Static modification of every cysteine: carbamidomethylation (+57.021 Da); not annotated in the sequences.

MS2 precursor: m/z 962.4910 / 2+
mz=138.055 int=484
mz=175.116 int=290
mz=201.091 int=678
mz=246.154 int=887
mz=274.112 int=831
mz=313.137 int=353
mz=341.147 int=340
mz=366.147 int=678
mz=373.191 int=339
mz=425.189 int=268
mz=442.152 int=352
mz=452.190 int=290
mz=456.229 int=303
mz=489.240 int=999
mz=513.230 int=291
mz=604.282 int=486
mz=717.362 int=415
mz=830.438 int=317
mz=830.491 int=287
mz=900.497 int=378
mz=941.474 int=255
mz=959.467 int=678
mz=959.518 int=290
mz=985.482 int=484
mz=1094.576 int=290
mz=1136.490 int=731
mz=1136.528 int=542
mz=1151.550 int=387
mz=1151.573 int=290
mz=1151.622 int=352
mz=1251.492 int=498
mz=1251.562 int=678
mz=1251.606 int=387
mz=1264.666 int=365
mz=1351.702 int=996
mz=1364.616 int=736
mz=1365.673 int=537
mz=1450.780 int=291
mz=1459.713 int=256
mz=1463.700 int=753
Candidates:
1. CLVTVSIGGHGLGACLGPR: probable, 90%
Mods: only the fixed ones
Molecular formula: C81H138N26O24S2
Share of listed intensity explained: 19%
Backbone bonds with an ion: 7 of 18
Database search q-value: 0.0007
From protein: Filamin-C (FLNC, Q14315)
Position in protein: 1639-1657
Taxon: Homo sapiens
Neutral mass: 1922.967 Da
Matched peaks:
1351.702,y14
717.362,y15-NH3++
1264.666,y13
373.191,b3
830.438,b8
456.229,b4-H2O
1450.780,y15
175.116,y1
1151.573,y12

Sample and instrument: Sampled organism(s): Homo sapiens. The proteins were cleaved with trypsin. Spectra from TripleTOF 5600.